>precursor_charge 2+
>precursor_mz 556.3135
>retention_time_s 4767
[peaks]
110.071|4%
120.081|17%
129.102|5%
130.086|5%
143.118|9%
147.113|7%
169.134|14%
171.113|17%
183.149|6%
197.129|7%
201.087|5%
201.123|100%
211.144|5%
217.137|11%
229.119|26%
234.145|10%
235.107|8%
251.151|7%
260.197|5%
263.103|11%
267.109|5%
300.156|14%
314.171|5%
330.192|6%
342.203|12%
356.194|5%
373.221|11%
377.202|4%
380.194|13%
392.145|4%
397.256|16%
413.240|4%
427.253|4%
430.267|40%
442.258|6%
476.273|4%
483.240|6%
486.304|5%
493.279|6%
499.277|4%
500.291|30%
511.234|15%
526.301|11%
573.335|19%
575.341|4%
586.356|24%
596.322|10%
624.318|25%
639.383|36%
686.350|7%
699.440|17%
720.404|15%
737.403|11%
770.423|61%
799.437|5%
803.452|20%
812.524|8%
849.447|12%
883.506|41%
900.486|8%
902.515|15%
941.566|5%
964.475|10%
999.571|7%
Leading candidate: DIIMLEHIK (prob. 99%)
Precursor error: +1.6 ppm | Share of listed intensity explained: 43% | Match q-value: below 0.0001 | Source protein: Adenosylhomocysteinase (ahcY, P9WGV3) | Position in protein: 342-350 | Taxon: Mycobacterium tuberculosis | Neutral mass: 1110.612 Da | Stretches of unproven order: D1-I2
Labelled peaks:
110.071  immonium H
129.102  y1-18
130.086  y1-17
147.113  y1
201.123  a2
229.119  b2
260.197  y2
342.203  b3
377.202  y6-17^2
380.194  LEH internal
397.256  y3
442.258  y7^2
493.279  LEHI internal
511.234  MLEH internal
526.301  y4
639.383  y5
770.423  y6
883.506  y7
Probable second peptide in the scan: VAELLGVPVSK [z=2] - b2 171.113, y2 234.145, b3 300.156, b4 413.240, y4 430.267, y6 586.356, y7 699.440, y8 812.524, y9 941.566

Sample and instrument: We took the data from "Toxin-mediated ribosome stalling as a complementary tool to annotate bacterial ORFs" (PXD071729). Source organism: Mycobacterium tuberculosis H37Rv. Cleavage enzyme: trypsin. Instrument for these spectra: Orbitrap Eclipse.